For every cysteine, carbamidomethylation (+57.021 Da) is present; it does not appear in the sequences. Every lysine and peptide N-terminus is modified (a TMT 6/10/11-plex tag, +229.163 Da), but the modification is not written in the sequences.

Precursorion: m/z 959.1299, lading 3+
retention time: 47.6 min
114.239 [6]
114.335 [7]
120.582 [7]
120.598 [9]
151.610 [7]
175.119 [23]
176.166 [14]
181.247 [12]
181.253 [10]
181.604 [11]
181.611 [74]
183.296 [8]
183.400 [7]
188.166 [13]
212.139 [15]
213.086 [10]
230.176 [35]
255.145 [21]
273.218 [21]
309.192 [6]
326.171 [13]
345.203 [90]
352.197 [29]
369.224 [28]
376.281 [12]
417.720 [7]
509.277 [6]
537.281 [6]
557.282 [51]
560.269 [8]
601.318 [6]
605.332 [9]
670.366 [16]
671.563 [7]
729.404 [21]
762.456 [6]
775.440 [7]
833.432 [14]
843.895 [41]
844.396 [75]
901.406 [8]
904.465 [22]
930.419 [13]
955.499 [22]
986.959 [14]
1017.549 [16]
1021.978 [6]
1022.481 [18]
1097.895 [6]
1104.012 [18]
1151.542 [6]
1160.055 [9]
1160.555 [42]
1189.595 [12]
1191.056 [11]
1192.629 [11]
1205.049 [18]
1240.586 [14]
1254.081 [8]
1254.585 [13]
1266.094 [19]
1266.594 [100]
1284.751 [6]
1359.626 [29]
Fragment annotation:
mz,ion
175.119,y1
255.145,y2-NH3
326.171,internal PDI
345.203,b1
352.197,y3-NH3
369.224,y3
537.281,internal PRPEG
557.282,b3
560.269,internal PDIYA
670.366,b4
729.404,y7
833.432,b5
843.895,y15++
844.396,y23+++
901.406,y16++
904.465,b6
955.499,y9
1017.549,b7
1021.978,y19++
1151.542,y21-NH3++
1160.055,y21++
1189.595,b9
1254.081,b21++
1254.585,b21++ M+1
1266.094,y23++
Proposed peptide: DPDIYAIGDCASCPRPEGGFVPPR, very strong, 99%
PTMs: only the fixed ones
Monoisotopic mass: 2874.3632 Da
Precursor error: +1.6 ppm
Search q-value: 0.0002
Source protein: Type II NADH:quinone oxidoreductase (ndh, P00393)
Observed mass: 2874.368 Da
Order not shown by the fragments: P2-D3, C10-R15, P16-E17, G18-V21

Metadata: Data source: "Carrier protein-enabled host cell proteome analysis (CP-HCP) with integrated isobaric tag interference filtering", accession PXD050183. The sample analysed here came from Escherichia coli. The study tests how a high-abundance recombinant protein (BSA) interferes with quantification of E. coli host cell proteins in TMT-multiplexed carrier-proteome experiments. It compares MS2 and MS3 (SPS with real-time search) acquisition methods and introduces an interference detection channel to flag co-isolation and co-fragmentation. Sample conditions: strain: DH5-alpha; material: cell lysate digest; medium: LB broth. Cleaved with trypsin. The mass spectrometer used was Orbitrap Fusion, with HCD as the fragmentation method.